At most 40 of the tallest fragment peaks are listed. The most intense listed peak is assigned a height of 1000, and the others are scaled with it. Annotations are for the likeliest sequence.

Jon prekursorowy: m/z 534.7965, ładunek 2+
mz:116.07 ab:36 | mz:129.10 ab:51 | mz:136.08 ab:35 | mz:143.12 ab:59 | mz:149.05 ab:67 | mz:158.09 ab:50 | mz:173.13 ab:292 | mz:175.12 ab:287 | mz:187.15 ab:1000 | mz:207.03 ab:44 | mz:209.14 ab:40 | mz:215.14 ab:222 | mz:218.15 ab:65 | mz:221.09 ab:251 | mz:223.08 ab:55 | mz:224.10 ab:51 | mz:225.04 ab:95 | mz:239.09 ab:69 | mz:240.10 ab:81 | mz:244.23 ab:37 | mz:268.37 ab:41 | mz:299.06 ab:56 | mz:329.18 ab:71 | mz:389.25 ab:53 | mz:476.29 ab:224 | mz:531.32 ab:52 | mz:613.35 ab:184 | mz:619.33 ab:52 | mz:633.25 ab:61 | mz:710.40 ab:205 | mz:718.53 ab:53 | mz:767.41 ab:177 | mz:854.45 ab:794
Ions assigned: 175.12 [y1 +R]; 389.25 [y3 +TI]; 476.29 [y4 +S]; 613.35 [y5 +H]; 710.40 [y6 +P]; 767.41 [y7 +G]; 854.45 [y8 +S]; 215.14 [b2 +TL]; 158.09 [y1-17]; 187.15 [a2]
Sequences that fit:
- TLSGPHSTIR - 0.99
Formula: C45H77N15O15
Precursor mass error: +5.7 ppm
Intensity explained: 65%

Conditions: Organism of origin: Homo sapiens. Fragmentation = HCD.